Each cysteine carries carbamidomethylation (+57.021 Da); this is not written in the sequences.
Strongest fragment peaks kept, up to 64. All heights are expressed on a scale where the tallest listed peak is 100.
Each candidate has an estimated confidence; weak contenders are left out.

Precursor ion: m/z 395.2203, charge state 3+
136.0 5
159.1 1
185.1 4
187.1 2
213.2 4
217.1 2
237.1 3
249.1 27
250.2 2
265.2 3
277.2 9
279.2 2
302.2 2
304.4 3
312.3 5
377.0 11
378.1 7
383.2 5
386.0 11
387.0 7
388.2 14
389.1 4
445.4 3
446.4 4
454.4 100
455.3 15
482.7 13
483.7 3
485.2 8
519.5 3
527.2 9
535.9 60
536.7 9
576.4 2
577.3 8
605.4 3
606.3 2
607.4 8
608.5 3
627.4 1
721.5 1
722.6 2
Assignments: 607.4 is y5+, 304.4 is y5++, 721.5 is y6+ +N, 454.4 is y8++ +DA, 535.9 is y9++ +Y, 277.2 is b2+ +IY, 577.3 is b5+ +DAN, 519.5 is b9++, 249.1 is a2+, 136.0 is immonium Y, 608.5 is y5+ iso1
Top candidate: IYDANPHILK (almost certain, 99%)
Modifications: none
Elemental formula: C55H86N14O15
Monoisotopic mass: 1182.6397 Da
Error: -0.5 ppm
Explained intensity: 58%
Measured neutral mass: 1182.639 Da

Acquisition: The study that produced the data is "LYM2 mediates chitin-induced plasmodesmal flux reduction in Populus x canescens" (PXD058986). The sample is from Populus tremula x Populus alba. Protease used: trypsin. Mass spectrometer: LTQ Orbitrap Velos. Fragment tolerance: 0.5 m/z.